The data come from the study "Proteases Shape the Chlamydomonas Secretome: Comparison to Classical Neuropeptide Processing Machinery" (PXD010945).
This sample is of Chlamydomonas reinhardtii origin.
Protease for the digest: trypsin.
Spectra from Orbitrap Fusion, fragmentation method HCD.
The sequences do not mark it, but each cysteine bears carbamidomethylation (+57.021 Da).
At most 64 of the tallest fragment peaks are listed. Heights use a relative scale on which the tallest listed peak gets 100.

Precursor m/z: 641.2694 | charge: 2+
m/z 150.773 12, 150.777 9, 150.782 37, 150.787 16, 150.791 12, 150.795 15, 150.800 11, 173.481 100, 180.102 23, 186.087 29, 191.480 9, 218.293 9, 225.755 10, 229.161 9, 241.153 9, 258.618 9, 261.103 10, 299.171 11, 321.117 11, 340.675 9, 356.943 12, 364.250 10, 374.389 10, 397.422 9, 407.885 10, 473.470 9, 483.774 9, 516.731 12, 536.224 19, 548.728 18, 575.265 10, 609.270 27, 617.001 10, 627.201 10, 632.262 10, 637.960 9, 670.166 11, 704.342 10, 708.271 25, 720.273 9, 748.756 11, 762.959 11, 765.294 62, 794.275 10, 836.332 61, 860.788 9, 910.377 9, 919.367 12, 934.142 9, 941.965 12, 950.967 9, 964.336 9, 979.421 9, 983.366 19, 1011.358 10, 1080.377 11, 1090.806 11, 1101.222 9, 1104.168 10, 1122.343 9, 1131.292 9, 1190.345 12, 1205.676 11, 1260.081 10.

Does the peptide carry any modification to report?
Yes, report oxidation on M4.

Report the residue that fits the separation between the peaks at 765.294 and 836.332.
The separation is 71.038, consistent with alanine (A) at residue mass 71.037.

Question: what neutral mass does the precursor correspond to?
The m/z less the proton mass (1.00728), all multiplied by 2, is 1280.524 Da.

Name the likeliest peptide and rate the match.
ANLM(+15.99)AGGDNCSR
How sure: confident

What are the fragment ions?
186.09 [b_2] | 299.17 [b_3] | 516.73 [y_10-CH4SO²⁺] | 536.22 [y_4] | 548.73 [y_10²⁺] | 609.27 [prec-CH4SO²⁺] | 632.26 [prec-H2O²⁺] | 708.27 [y_6] | 765.29 [y_7] | 836.33 [y_8] | 919.37 [y_9-CH4SO] | 983.37 [y_9]

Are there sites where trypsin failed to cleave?
Missed cleavages: none.